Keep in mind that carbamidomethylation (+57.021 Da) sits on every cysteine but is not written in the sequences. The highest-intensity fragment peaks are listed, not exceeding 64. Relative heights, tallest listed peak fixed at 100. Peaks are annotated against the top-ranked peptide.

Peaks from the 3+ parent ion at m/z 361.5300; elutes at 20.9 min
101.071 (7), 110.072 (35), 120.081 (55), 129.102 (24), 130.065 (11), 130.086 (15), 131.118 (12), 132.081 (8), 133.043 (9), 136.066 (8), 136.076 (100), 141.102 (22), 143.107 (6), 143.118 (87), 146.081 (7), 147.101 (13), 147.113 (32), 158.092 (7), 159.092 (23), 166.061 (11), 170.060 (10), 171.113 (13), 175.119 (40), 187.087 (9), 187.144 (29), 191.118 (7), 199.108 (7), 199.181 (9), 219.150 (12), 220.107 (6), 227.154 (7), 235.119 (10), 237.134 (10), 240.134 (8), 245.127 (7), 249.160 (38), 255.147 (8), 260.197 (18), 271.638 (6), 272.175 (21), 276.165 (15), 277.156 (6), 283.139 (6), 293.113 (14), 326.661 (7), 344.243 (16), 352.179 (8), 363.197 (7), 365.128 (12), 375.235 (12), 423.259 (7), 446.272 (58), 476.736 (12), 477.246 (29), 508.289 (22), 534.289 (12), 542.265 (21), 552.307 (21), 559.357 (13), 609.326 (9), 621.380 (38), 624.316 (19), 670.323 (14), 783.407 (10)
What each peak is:
imm Q	101.071
imm H	110.072
y1-NH3+	158.092
imm W	159.092
y1+	175.119
y4++	271.638
a2+	272.175
y2+	276.165
y5-H2O++	326.661
y7-NH3++	476.736
y4+	542.265
y5+	670.323
y6+	783.407
Matches:
#1 LWLQHETR	98%
Calculated mass: 1081.5669 Da | Protein match: protein-serine/threonine phosphatase (CHLRE_10g443550v5, A0A2K3DAN5) | Species: Chlamydomonas reinhardtii | Order taken from the database: L1-W2, H5-E6

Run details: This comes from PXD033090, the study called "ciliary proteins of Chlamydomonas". The specimen is from Chlamydomonas reinhardtii. Experimental condition: strain: 21gr (CC-1690, mt+); genotype: wild type; material: cilia. Proteolysis was carried out with trypsin. Spectra were acquired by HCD fragmentation; the instrument was Q Exactive HF.